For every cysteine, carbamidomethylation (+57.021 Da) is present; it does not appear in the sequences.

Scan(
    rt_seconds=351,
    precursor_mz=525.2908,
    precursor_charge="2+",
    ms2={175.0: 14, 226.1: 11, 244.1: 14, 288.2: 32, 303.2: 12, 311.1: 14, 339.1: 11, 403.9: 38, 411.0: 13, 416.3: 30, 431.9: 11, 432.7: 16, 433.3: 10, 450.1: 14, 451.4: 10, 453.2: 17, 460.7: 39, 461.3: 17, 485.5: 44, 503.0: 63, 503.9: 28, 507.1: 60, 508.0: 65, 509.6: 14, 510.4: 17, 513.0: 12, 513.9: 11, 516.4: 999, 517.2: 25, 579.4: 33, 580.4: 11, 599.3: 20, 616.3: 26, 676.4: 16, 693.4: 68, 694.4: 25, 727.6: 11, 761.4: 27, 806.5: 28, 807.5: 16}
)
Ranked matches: {"ENINYLKR": 0.99}
Modifications: none
Elemental formula: C46H76N14O14
Theoretical neutral mass: 1048.5665 Da
Precursor error: +0.5 ppm
Share of listed intensity explained: 68%
Bonds covered: 5 of 7
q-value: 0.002
Protein: Acetyl-CoA carboxylase 2 (Acacb, E9Q4Z2)
Protein positions: 2391-2398
Species: Mus musculus
Neutral mass: 1048.567 Da
Order not shown by the fragments: L6-R8
Peaks accounted for: 403.9 y6++, 416.3 y3+, 460.7 y7++, 516.4 precursor-H2O++, 579.4 y4+, 580.4 y4+ M+1, 616.3 b5-H2O+, 693.4 y5+, 694.4 y5+ M+1, 806.5 y6+, 807.5 y6+ M+1

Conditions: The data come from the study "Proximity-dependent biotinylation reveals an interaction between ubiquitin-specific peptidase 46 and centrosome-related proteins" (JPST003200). In terms of species, the sample is from Mus musculus. Recorded for this sample: strain: Neuro2a; material: cells; treatment: biotin; extract: streptavidin pull-down, SDS-PAGE gel slice, in-gel trypsin digest; method: nanoLC C18, LTQ-Orbitrap Velos Pro, data-dependent CID. Protease used: trypsin. MS2 resolution: low (0.5 m/z tolerance).